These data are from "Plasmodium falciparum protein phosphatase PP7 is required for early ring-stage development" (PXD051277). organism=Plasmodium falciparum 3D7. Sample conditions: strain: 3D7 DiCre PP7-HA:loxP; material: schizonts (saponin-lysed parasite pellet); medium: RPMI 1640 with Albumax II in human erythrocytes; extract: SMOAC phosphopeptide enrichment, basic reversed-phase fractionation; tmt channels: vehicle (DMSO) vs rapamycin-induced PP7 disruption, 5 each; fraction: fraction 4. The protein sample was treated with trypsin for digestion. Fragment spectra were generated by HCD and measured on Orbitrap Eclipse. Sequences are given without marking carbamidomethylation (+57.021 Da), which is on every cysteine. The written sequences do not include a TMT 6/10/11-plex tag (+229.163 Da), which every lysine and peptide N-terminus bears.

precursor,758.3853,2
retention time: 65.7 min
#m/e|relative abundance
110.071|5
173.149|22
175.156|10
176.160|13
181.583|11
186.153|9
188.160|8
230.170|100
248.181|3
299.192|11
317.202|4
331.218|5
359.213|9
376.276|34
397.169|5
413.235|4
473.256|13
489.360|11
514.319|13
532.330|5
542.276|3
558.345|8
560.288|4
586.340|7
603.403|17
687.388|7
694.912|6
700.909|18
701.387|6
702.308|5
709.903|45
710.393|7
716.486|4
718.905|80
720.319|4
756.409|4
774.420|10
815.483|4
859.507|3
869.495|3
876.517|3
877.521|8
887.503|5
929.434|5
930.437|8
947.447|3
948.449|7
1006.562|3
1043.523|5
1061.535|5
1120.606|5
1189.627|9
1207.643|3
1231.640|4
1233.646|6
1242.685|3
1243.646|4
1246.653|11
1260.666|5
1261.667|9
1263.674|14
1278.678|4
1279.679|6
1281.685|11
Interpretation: S(+79.97)NECINLK
ID confidence: 90%
Modifications: phosphorylation on S1
Elemental formula: C55[13C]8H109N14[15N]2O22PS
Share of listed intensity explained: 28%
Protein: Uncharacterized protein (PF3D7_1364400, A0A5K1K8L4)
Position in protein: 621-628
Fragment annotation: whole tag at 230.170, y1 at 376.276, y3 at 603.403, y2 at 489.360, b1 at 397.169, b6-H3PO4 at 929.434, b4-H3PO4 at 702.308, b2-H3PO4 at 413.235, y4 at 716.486, b3-H3PO4 at 542.276, y5 at 876.517